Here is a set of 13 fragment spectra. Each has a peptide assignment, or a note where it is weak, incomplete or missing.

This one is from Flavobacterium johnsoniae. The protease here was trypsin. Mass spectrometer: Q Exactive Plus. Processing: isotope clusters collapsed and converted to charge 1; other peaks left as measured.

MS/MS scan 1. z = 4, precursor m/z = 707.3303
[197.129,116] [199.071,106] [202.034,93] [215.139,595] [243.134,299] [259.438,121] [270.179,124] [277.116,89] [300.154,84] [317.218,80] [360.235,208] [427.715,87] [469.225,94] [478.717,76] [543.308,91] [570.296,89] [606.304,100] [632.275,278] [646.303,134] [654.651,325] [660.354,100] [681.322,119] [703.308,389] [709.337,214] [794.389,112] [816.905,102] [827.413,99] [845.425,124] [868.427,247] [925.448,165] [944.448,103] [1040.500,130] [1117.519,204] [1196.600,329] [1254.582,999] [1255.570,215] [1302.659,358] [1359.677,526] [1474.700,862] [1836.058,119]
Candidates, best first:
* IEGAGM(ox)AFESETIDYGTIAH(cam)NADGKR [0.25]
* IEGAGM(ox)AFESETIDYGTIAHNAD(cam)GKR [0.15]
Annotation under the best match:
m/z 360.235: y3
m/z 660.354: y6
m/z 427.715: y7 2+
m/z 925.448: y8
m/z 570.296: y10 2+
m/z 1196.600: y11
m/z 1359.677: y12
m/z 1474.700: y13
m/z 794.389: y14 2+
m/z 243.134: b2
m/z 300.154: b3
m/z 944.448: y17-NH3 2+
m/z 1117.519: y20-H2O 2+
m/z 1255.570: y23-NH3 2+
m/z 215.139: a2
m/z 277.116: int. FE

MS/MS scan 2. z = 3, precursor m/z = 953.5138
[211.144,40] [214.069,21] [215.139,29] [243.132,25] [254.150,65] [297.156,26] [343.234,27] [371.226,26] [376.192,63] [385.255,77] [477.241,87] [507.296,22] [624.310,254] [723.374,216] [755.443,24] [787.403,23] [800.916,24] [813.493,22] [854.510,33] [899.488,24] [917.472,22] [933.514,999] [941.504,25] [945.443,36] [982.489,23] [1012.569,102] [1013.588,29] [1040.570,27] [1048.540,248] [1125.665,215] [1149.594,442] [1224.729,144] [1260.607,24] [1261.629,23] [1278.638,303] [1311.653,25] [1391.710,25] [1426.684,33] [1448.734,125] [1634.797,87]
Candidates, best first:
* GTLVVTK(cam)GAQLVADGLETDPIVFTSNR [0.70]
Annotation:
m/z 376.192: y3
m/z 477.241: y4
m/z 624.310: y5
m/z 723.374: y6
m/z 933.514: y8
m/z 1048.540: y9
m/z 1149.594: y10
m/z 1278.638: y11
m/z 1391.710: y12
m/z 1448.734: y13
m/z 1634.797: y15
m/z 371.226: b4
m/z 813.493: b8
m/z 1012.569: b10
m/z 1125.665: b11
m/z 1224.729: b12
m/z 1260.607: y11-H2O
m/z 254.150: b3-H2O
m/z 343.234: a4
m/z 211.144: int. PI
m/z 215.139: int. TL
m/z 243.132: int. LE

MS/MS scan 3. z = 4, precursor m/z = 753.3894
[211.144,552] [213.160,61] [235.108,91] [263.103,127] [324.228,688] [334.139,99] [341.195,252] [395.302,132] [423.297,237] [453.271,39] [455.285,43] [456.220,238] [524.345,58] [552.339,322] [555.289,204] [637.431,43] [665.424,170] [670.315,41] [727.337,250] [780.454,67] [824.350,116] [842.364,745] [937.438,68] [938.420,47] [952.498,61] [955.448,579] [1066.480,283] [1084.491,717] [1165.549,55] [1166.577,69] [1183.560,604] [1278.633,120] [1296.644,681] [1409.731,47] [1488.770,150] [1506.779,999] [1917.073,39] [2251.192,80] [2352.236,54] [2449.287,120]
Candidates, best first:
* DFAIDPTGN(deam)YLLVGHQYTNDIVIFKR [0.20]
* DFAIDPTGNYLLVGHQYTN(deam)DIVIFKR [0.15]
* DFAIDPTGNYLLVGHQ(deam)YTNDIVIFKR [0.10]
* DFAIDPTGNYLLVGHQYTNDIVIFKR picked at isotope +1 [0.05]
Annotation under the best match:
m/z 2251.192: y19
m/z 2352.236: y20
m/z 2449.287: y21
m/z 263.103: b2
m/z 334.139: b3
m/z 235.108: a2

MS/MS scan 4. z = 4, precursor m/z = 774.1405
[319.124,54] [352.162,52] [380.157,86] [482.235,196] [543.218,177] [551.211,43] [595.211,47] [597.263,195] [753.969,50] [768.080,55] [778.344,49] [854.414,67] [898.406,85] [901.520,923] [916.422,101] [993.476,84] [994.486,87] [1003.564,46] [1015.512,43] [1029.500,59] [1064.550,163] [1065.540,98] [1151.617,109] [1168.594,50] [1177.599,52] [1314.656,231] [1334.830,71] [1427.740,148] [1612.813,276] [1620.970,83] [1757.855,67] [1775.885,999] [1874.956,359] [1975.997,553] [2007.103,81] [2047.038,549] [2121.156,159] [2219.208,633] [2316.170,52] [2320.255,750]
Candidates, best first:
* QPGNYSISSLATVYNALHLAGGPGKN(deam)GSYR [0.90]
Mods: deamidation on N26; Molecular formula: C136H209N39O44; Error: +0.4 ppm; Share of listed intensity explained: 53%
Annotation:
m/z 482.235: y4
m/z 597.263: y5
m/z 993.476: y10
m/z 1177.599: y12
m/z 1314.656: y13
m/z 1427.740: y14
m/z 1612.813: y16
m/z 1775.885: y17
m/z 1874.956: y18
m/z 1975.997: y19
m/z 2047.038: y20
m/z 2316.170: y23-H2O
m/z 380.157: b4-NH3
m/z 543.218: b5-NH3
m/z 916.422: b9-H2O
m/z 1029.500: b10-H2O
m/z 994.486: y10 isotope

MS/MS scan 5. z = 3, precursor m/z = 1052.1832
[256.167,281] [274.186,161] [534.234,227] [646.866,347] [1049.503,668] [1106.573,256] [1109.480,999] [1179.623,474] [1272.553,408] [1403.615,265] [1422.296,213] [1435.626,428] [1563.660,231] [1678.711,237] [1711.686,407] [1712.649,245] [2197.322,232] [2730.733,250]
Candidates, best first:
* ALAIDPQNATALLAIGDAYYGANN(deam)QNEAYK [0.20]
* ALAIDPQNATALLAIGDAYYGAN(deam)NQNEAYK [0.15]
* ALAIDPQNATALLAIGDAYYGANNQN(deam)EAYK [0.15]
* ALAIDPQNATALLAIGDAYYGANNQ(deam)NEAYK [0.05]
Annotation under the best match:
m/z 1109.480: y10
m/z 1272.553: y11
m/z 1435.626: y12
m/z 1678.711: y15
m/z 256.167: b3
m/z 1179.623: b12

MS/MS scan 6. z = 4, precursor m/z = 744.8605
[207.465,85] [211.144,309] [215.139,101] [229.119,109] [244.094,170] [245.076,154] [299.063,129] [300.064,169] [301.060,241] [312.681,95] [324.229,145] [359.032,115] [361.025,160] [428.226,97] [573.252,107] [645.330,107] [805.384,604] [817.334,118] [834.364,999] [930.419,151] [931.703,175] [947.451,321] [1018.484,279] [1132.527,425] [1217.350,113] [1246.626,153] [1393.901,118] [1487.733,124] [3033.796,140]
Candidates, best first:
* KVDN(deam)DFNLAQDEVELINNVSEAFHSK [0.80]
Annotation:
m/z 805.384: y7
m/z 573.252: b5
m/z 834.364: b7
m/z 947.451: b8
m/z 1018.484: b9
m/z 211.144: b2-NH3
m/z 817.334: b7-NH3
m/z 930.419: b8-NH3
m/z 229.119: int. EV
m/z 244.094: int. QD
m/z 245.076: int. DE

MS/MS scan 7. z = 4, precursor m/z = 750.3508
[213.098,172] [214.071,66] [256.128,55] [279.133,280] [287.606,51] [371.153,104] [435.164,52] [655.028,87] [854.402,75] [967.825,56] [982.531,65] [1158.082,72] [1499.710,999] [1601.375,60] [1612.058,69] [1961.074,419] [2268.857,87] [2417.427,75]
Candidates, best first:
* YVTFNPSAPGHDGRGNVVTNPGDLMYYG [0.40]
Annotation:
m/z 1499.710: b14
m/z 256.128: int. PSA

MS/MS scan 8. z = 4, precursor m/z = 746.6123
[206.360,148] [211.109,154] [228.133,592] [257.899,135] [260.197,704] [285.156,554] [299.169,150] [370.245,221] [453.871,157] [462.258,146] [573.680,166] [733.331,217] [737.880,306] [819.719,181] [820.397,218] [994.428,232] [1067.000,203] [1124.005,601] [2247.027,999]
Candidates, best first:
* VQGIEPINGSDAYAIKDGN(deam)TTHYYDIK [0.55]
* VQGIEPIN(deam)GSDAYAIKDGNTTHYYDIK [0.20]
Annotation under the best match:
m/z 260.197: y2
m/z 820.397: y14 2+
m/z 1067.000: y19 2+
m/z 2247.027: y20
m/z 1124.005: y20 2+
m/z 819.719: y22 3+
m/z 228.133: b2
m/z 285.156: b3
m/z 211.109: b2-NH3
m/z 299.169: int. QGI

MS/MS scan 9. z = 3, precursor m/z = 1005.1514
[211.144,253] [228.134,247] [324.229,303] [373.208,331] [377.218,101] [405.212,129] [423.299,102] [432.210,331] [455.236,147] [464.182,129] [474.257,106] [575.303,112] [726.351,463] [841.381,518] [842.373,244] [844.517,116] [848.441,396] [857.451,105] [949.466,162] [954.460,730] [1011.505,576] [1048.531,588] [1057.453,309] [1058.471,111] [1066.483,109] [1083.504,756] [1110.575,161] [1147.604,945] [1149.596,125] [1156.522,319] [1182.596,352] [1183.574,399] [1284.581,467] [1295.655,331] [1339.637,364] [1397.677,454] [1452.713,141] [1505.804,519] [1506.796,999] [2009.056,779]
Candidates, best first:
* NVGDRDGDEVVQLYINDVYSSVTTPEK picked at isotope +1 [0.90]
Mods: none; Molecular formula: C129H202N34O49; Share of listed intensity explained: 28%; Species: Flavobacterium johnsoniae
Annotation:
m/z 373.208: y3
m/z 474.257: y4
m/z 575.303: y5
m/z 848.441: y8
m/z 1011.505: y9
m/z 1110.575: y10
m/z 1339.637: y12
m/z 1452.713: y13
m/z 1057.453: b10
m/z 1156.522: b11
m/z 1284.581: b12
m/z 1397.677: b13
m/z 405.212: int. QLY

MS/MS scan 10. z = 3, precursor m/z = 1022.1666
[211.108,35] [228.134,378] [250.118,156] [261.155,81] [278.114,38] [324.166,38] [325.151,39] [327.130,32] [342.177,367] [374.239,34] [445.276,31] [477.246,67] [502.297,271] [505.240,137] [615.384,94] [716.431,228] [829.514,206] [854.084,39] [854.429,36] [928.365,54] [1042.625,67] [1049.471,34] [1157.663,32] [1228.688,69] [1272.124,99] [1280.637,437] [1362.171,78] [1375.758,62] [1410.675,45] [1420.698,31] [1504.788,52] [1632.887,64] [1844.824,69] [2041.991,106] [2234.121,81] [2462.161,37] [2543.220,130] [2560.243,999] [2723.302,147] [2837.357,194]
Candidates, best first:
* NINYPNDSED(cam)NVKEFADNVITIGAINK [0.30]
* NINYPNDSE(cam)DNVKEFADNVITIGAINK [0.30]
* NINYPND(cam)SEDNVKEFADNVITIGAINK [0.10]
Annotation under the best match:
m/z 261.155: y2
m/z 374.239: y3
m/z 445.276: y4
m/z 502.297: y5
m/z 615.384: y6
m/z 716.431: y7
m/z 829.514: y8
m/z 1042.625: y10
m/z 1157.663: y11
m/z 1228.688: y12
m/z 1375.758: y13
m/z 1504.788: y14
m/z 1632.887: y15
m/z 2234.121: y20
m/z 2560.243: y23
m/z 1280.637: y23 2+
m/z 2723.302: y24
m/z 1362.171: y24 2+
m/z 2837.357: y25
m/z 228.134: b2
m/z 342.177: b3
m/z 505.240: b4
m/z 2543.220: y23-NH3
m/z 1272.124: y23-NH3 2+
m/z 1410.675: y25-NH3 2+
m/z 211.108: b2-NH3
m/z 324.166: b3-H2O
m/z 325.151: b3-NH3
m/z 477.246: a4
m/z 250.118: int. NY-CO
m/z 278.114: int. NY
m/z 327.130: int. PND

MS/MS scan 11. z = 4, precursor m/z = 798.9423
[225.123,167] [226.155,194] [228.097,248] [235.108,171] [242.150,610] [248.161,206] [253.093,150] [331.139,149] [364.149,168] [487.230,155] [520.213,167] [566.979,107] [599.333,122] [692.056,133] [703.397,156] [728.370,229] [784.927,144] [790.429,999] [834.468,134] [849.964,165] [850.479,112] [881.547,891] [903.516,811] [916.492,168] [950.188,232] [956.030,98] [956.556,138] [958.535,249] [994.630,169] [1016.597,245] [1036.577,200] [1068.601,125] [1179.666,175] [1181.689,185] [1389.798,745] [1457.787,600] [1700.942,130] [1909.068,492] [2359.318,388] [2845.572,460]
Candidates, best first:
* IQAFMANPKPLAIVH(cam)DPLYIISNDLLTK [0.25]
* IQAFMANPKPLAIVHD(cam)PLYIISNDLLTK [0.15]
Annotation under the best match:
m/z 248.161: y2
m/z 703.397: y6
m/z 790.429: y7
m/z 903.516: y8
m/z 1016.597: y9
m/z 1179.666: y10
m/z 1389.798: y12
m/z 849.964: y14 2+
m/z 566.979: y14 3+
m/z 956.030: y16 2+
m/z 242.150: b2
m/z 225.123: b2-NH3
m/z 226.155: int. PK

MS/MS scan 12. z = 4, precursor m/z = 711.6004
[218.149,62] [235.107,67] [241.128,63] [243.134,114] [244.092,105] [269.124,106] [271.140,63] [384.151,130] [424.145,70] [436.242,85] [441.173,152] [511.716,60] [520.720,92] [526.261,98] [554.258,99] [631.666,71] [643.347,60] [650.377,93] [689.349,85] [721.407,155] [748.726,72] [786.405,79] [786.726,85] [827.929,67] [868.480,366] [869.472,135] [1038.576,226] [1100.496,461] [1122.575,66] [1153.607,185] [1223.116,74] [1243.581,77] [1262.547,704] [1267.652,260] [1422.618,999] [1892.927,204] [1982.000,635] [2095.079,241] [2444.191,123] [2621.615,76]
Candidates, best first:
* GVNESN(deam)FLAQQSLKDEKFQNEAFAK [0.35]
Annotation:
m/z 218.149: y2
m/z 827.929: y14 2+
m/z 1982.000: y17
m/z 2095.079: y18
m/z 786.405: y20 3+
m/z 2444.191: y21
m/z 271.140: b3
m/z 1892.927: y16-H2O

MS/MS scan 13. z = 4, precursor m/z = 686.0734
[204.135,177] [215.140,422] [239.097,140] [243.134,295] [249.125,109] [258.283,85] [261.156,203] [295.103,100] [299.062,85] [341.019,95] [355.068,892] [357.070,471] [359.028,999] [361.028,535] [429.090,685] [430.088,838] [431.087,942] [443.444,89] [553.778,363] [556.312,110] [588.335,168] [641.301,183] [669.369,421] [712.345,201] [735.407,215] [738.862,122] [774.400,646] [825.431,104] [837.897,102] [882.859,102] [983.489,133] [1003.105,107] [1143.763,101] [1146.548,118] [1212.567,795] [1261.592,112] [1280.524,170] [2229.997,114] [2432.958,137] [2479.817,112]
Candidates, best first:
* KIEGAGM(ox)AFESETIDYGTIAHNADGK [0.90]
Mods: oxidation on M7; Molecular formula: C117H181N31O43S; Error: -0.2 ppm; Share of listed intensity explained: 10%; Species: Flavobacterium johnsoniae; Cleavage: one end was not made by the enzyme
Annotation:
m/z 204.135: y2
m/z 641.301: y6
m/z 712.345: y7
m/z 825.431: y8
m/z 983.489: y10
m/z 1146.548: y11
m/z 1261.592: y12
m/z 556.312: b6
m/z 837.897: y16-NH3 2+